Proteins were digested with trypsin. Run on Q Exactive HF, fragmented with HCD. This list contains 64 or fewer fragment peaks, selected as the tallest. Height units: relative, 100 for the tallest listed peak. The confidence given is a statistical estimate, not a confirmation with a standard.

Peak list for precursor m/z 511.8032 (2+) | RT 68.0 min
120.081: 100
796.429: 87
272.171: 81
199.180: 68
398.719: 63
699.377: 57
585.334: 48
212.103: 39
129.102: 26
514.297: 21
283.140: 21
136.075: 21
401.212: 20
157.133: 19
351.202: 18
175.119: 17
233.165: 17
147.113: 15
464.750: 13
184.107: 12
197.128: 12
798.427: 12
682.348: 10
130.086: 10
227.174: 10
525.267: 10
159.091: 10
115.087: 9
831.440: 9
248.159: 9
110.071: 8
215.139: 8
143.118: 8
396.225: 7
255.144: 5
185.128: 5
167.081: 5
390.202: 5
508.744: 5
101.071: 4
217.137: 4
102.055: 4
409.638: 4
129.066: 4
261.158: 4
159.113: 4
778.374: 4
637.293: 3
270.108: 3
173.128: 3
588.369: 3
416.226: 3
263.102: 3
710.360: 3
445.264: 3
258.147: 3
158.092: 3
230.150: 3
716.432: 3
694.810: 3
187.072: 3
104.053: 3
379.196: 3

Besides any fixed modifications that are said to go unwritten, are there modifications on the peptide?
No, none to report.

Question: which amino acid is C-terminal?
R = arginine.

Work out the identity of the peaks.
ion	m/z
imm(E)	102.055
int AI-CO	157.133
y1-NH3	158.092
y1	175.119
int PN-CO	184.107
int AI	185.128
a2	199.180
int PN	212.103
b2	227.174
y2-NH3	255.144
y2	272.171
int PNA	283.140
y7-NH3++	390.202
int IPNA	396.225
y7++	398.719
y3	401.212
y4	514.297
int PNAIE	525.267
y5	585.334
y6-NH3	682.348
y6	699.377
y7	796.429

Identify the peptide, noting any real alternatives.
LIPNAIEPR, 99%

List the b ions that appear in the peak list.
b2.

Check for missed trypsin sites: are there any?
Missed sites: 0.